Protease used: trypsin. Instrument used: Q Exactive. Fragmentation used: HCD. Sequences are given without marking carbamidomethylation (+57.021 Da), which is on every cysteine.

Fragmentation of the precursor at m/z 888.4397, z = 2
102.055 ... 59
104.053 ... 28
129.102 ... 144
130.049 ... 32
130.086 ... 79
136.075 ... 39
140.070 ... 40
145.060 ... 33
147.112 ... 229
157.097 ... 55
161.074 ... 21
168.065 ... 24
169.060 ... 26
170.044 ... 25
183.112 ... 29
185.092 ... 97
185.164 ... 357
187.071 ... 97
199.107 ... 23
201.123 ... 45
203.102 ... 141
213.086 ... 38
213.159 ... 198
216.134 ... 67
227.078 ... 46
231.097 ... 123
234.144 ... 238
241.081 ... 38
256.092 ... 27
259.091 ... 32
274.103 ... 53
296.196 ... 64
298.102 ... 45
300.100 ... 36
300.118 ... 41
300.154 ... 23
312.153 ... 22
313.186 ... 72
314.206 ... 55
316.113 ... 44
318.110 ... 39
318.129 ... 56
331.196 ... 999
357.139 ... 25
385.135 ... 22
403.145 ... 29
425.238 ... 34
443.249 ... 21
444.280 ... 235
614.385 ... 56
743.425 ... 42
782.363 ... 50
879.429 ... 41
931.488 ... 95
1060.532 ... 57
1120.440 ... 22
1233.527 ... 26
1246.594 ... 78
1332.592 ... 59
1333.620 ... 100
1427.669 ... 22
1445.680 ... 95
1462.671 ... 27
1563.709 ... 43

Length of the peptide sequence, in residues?
It contains 17 residues.

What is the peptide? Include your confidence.
LVTESGEEGMEGIIPSK [almost certain]

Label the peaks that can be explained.
y1 147.112 | y2 234.144 | y3 331.196 | y4 444.280 | y6 614.385 | y7 743.425 | y9 931.488 | y10 1060.532 | y12 1246.594 | y13 1333.620 | y14 1462.671 | y15 1563.709 | y15^2 782.363 | b2 213.159 | b3 314.206 | b4 443.249 | b13 1332.592 | b14 1445.680 | y1-18 129.102 | y1-17 130.086 | y2-18 216.134 | y3-18 313.186 | b3-18 296.196 | b4-18 425.238 | b14-18 1427.669 | a2 185.164 | precursor-18^2 879.429 | internal-SG 145.060 | internal-PS-28 157.097 | internal-GE-18 169.060 | internal-VT-18 183.112 | internal-PS 185.092 | internal-GE 187.071 | internal-VT 201.123 | internal-TE-28 203.102 | internal-TE-18 213.086 | internal-TE 231.097 | internal-EE-18 241.081 | internal-ESG-18 256.092 | internal-EE 259.091 | internal-ESG 274.103 | internal-GEE-18 298.102 | internal-EGM-18 300.100 | internal-TES-18 300.118 | internal-EGI 300.154 | internal-GEE 316.113 | internal-EGM 318.110 | internal-TES 318.129 | internal-ESGE 403.145 | imm E 102.055 | imm M 104.053

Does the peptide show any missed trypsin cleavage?
None were missed.

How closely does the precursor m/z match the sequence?
-0.6 ppm, based on a calculated m/z of 888.4402.